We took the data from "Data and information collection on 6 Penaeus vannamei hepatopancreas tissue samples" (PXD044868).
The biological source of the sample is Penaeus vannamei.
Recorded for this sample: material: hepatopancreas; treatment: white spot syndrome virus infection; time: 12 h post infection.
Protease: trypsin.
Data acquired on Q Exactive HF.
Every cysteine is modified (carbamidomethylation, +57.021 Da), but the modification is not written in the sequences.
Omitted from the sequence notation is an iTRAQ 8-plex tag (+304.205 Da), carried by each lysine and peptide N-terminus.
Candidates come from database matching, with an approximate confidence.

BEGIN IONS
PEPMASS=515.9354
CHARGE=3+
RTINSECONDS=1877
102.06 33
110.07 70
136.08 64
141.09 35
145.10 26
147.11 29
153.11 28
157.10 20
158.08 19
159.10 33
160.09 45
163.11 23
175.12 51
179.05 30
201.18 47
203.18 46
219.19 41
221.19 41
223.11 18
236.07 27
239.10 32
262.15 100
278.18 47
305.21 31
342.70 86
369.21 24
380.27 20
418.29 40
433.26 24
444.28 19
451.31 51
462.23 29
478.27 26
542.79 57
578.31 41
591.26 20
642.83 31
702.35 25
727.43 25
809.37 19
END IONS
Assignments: Imm-E at 102.06; y1 at 175.12; y4-NH3²⁺ at 223.11; y2 at 262.15; b3²⁺ at 369.21; y4 at 462.23; b5²⁺ at 478.27; b6²⁺ at 542.79; b7²⁺ at 578.31; y5 at 591.26; b8²⁺ at 642.83; y7 at 809.37
Leading candidate: RFEAFEAESR
Match probability: 0.99
PTMs: only the fixed ones; Precursor error: -3.0 ppm; Protein match: Vacuolar protein sorting-associated protein 29 (C7M84_007306, A0A423TCK0); Protein positions: 117-126; Taxon: Penaeus vannamei; Observed mass: 1544.784 Da; Cleavage: one end was not made by the enzyme; Residues whose order the peaks leave open: R1-E3, A4-F5